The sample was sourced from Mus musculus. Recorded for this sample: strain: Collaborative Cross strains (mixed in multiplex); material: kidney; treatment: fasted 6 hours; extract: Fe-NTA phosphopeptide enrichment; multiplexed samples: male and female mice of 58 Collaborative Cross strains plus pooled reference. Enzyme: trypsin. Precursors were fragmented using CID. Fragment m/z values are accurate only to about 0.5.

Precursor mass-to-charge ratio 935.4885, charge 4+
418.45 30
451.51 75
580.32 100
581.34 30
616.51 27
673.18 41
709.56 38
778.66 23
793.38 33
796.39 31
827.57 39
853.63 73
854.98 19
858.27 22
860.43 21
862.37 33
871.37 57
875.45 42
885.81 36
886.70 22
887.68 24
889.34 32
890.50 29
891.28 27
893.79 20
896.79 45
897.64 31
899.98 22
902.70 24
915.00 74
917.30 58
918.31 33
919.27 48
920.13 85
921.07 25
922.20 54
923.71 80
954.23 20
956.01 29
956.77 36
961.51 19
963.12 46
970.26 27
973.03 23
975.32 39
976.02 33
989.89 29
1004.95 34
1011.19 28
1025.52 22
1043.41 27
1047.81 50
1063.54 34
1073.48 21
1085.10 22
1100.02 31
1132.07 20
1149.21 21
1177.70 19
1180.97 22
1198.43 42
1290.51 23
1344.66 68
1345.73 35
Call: [TMTpro]-LPS[Phospho]PLGNPALPLVSAVSNSSQGATAATGSEEK[TMTpro] [0.90]
Mods: a TMTpro tag on the N-terminus, phosphorylation on S3 and a TMTpro tag on K32
Calculated monoisotopic mass: 3737.9374 Da
Intensity explained: 33%
Bonds covered: 14 of 31
Source protein: Histone-lysine N-methyltransferase PRDM16 (Prdm16, A2A935)
Position in protein: 548-579
Taxon: Mus musculus
Ion assignments: y1 451.51; y2 580.32; y3 709.56; y4 796.39; y5 853.63; y7 1025.52; y16^2 915.00; y19^2 1043.41; y22^2 1198.43; y24^2 1290.51; b1 418.45; b7 1063.54; b9^2 616.51; b19^2 1100.02; b18-H2O^2 1047.81; b10 or b26-H3PO4^2 1344.66; y2 isotope 581.34